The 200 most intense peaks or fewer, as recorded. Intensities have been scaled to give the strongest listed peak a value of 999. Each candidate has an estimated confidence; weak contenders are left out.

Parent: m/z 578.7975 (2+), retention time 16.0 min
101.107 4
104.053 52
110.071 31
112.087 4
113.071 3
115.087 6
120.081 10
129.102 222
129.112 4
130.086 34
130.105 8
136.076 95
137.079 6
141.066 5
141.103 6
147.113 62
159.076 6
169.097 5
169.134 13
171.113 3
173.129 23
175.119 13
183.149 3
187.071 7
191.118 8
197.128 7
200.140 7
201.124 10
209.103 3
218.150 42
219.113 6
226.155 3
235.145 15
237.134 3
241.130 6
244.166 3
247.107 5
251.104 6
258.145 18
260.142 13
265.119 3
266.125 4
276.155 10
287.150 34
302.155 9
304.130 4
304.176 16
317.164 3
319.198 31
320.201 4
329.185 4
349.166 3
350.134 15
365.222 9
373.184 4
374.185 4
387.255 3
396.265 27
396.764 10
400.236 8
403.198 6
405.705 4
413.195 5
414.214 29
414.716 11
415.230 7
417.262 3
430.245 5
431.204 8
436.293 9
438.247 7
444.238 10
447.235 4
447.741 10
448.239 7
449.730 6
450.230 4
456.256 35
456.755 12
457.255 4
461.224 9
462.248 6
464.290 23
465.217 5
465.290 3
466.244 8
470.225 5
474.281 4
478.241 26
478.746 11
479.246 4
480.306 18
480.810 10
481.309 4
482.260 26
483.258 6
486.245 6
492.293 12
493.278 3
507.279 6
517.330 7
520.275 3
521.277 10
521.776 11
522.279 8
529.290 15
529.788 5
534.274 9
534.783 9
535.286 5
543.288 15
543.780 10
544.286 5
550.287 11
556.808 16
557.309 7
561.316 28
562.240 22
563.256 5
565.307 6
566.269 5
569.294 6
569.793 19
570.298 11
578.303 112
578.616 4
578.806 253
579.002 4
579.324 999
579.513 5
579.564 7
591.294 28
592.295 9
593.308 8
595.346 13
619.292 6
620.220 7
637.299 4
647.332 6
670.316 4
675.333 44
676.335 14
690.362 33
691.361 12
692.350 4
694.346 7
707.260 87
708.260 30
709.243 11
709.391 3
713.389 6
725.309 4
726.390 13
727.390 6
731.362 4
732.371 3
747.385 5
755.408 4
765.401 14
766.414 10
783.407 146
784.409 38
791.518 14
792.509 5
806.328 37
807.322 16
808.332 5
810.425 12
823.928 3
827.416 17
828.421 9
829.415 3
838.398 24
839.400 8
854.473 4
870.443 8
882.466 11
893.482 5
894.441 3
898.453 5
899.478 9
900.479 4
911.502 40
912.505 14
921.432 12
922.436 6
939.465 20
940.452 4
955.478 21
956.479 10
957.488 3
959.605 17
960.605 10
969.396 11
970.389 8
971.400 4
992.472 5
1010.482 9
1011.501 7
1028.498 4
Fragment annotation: y1 +K (147.113) | y2 +A (218.150) | y3 +T (319.198) | y4 +Y (482.260) | y5 +I (595.346) | y6 +M (726.390) | y7 +G (783.407) | y8 +K (911.502) | y8^2 (456.256) | y9^2 +M (521.776) | y10^2 +G (550.287) | b4 (374.185) | b5 +G (431.204) | b7 +MI (675.333) | b8 +Y (838.398) | b9^2 +T (470.225) | b10 +A (1010.482) | y1-H2O (129.102) | y1-NH3 (130.086) | y2-H2O (200.140) | y2-NH3 (201.124) | y7-H2O (765.401) | y8-NH3^2 (447.741) | b5-H2O (413.195) | b9-H2O (921.432) | b9-H2O^2 (461.224) | b10-H2O (992.472) | precursor-H2O^2 (569.793) | GMI internal (302.155) | GMK internal (317.164) | GMIY internal (465.217) | imm K (101.107) | imm M (104.053) | imm Y (136.076) | y1-H2O 13C (130.105) | imm Y 13C (137.079) | y3 13C (320.201) | y8-NH3^2 13C (448.239) | y8^2 13C (456.755) | y8^2 13C2 (457.255) | y9^2 13C (522.279) | precursor-H2O^2 13C (570.298) | b7 13C (676.335) | y6 13C (727.390) | y7 13C (784.409) | b8 13C (839.400) | y8 13C (912.505) | b9-H2O 13C (922.436)
Hits:
1) GGMKGMIYTAK, high, 99%
Modified residues: none; Chemical formula: C50H85N13O14S2; Calculated monoisotopic mass: 1155.5780 Da; Mass error: +2.1 ppm; Intensity explained: 30%; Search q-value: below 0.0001; Protein match: alpha-L-fucosidase (Amuc_0392, B2UNB9); Position in protein: 105-115; Organism: Akkermansia muciniphila; Neutral mass: 1155.580 Da; Stretches of unproven order: none

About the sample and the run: Species of origin: Akkermansia muciniphila ATCC BAA-835. Recorded for this sample: strain: MucT (ATCC BAA-835); material: cells; medium: basal medium; treatment: vehicle control; time: 21 h. Cleavage enzyme: trypsin. Instrument = Orbitrap Exploris 480; fragmentation = HCD.